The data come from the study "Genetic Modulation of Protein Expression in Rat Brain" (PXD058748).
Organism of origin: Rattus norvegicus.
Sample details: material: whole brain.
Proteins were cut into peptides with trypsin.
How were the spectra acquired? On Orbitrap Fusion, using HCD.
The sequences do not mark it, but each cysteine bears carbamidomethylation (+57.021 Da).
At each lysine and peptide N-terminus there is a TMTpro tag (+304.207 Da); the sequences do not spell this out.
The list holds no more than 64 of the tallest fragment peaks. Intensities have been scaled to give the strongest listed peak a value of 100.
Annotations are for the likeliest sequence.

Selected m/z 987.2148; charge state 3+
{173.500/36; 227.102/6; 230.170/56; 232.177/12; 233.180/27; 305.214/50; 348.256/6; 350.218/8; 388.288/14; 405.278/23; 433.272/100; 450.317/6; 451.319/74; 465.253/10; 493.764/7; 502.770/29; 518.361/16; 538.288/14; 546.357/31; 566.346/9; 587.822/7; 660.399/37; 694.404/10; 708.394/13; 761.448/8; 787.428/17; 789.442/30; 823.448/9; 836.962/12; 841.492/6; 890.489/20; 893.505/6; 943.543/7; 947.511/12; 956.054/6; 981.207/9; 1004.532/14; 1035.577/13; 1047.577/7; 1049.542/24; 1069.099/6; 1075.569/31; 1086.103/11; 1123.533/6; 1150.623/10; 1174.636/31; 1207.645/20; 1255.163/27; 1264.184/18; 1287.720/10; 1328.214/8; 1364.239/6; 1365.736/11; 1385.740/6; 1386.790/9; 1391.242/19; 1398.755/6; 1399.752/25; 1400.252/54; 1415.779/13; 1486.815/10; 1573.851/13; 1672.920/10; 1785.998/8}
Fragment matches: 451.32 y1 +K; 566.35 y2 +D; 694.40 y3 +Q; 823.45 y4 +E; 1049.54 y6 +PE; 1415.78 y9 +PIR; 708.39 y9(2+); 1486.82 y10 +A; 1573.85 y11 +S; 787.43 y11(2+); 1672.92 y12 +V; 836.96 y12(2+); 1786.00 y13 +L; 893.51 y13(2+); 1035.58 y17(2+); 1086.10 y18(2+) +T; 1150.62 y19(2+) +E; 1207.65 y20(2+) +N; 1264.18 y21(2+) +L; 433.27 b1 +Q; 546.36 b2 +L; 660.40 b3 +N; 789.44 b4 +E; 890.49 b5 +T; 947.51 b6 +G; 1004.53 b7 +G; 1075.57 b8 +A; 1174.64 b9 +V; 1287.72 b10 +L; 1386.79 b11 +V; 956.05 b16(2+); 1069.10 b18(2+) +PE; 1255.16 b21(2+) +EQD; 1398.76 y9-NH3; 405.28 a1; 518.36 a2; 761.45 a4; 1047.58 a8; 981.21 prec-H2O(3+); 227.10 PE internal; 305.21 tag ion
Peptide: QLNETGGAVLVSAPIRPEEQDK
Assignment confidence: 99%
Modified residues: only the fixed ones
Calculated mass: 2958.6271 Da
Precursor mass error: -1.5 ppm
Intensity explained: 67%
Cleavages seen: 18 of 21
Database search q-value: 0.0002
Taxon: Rattus norvegicus
Stretches of unproven order: P14-R16, P17-E18